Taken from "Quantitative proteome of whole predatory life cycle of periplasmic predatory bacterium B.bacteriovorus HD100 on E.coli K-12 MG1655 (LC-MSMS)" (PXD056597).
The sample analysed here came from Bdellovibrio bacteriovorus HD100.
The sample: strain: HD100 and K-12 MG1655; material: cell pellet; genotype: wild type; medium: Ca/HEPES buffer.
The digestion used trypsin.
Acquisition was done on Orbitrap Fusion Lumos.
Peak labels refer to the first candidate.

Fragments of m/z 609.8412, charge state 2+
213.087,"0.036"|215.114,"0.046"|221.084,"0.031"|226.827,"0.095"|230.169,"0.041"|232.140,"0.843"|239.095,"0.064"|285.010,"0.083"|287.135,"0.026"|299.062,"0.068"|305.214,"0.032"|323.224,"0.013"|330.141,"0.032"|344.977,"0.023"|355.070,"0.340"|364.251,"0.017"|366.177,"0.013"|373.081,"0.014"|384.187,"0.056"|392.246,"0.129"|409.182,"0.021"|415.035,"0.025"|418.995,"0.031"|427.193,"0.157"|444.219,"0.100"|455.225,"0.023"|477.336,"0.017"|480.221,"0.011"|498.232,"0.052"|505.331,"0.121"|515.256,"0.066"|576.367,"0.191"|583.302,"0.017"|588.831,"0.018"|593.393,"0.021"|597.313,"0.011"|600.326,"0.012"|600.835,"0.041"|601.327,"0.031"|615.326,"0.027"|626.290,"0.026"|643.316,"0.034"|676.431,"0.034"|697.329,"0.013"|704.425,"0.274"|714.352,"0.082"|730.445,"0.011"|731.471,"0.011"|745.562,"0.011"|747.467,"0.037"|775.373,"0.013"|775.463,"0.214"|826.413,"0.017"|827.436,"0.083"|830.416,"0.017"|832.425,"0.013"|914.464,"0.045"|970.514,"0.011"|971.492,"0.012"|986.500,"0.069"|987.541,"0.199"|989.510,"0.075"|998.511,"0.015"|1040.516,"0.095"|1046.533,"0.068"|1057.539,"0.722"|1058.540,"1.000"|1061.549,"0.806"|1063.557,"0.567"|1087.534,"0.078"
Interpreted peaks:
m/z 232.140: y2 +GR
m/z 444.219: y4 +PD
m/z 515.256: y5 +A
m/z 643.316: y6 +Q
m/z 714.352: y7 +A
m/z 827.436: y8 +L
m/z 392.246: b1 +[+304.2071]-S
m/z 505.331: b2 +L
m/z 576.367: b3 +A
m/z 704.425: b4 +Q
m/z 775.463: b5 +A
m/z 987.541: b7 +PD
m/z 215.114: y2-NH3
m/z 330.141: y3-NH3
m/z 427.193: y4-NH3
m/z 498.232: y5-NH3
m/z 626.290: y6-NH3
m/z 697.329: y7-NH3
m/z 970.514: b7-NH3
m/z 364.251: a1
m/z 477.336: a2
m/z 676.431: a4
m/z 747.467: a5
m/z 600.835: precursor-H2O^2
m/z 601.327: precursor-NH3^2
m/z 305.214: cleaved tag
Candidates, best first: {"[+304.2071]-SLAQAPDGR": "99%"}
PTMs: a TMTpro tag on the N-terminus | Elemental formula: C45[13C]7H88N14[15N]2O17 | Mass error: -0.9 ppm | Share of listed intensity explained: 38% | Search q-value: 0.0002 | From protein: L-sorbosone dehydrogenase (sndH, Q6MP75) | Taxon: Bdellovibrio bacteriovorus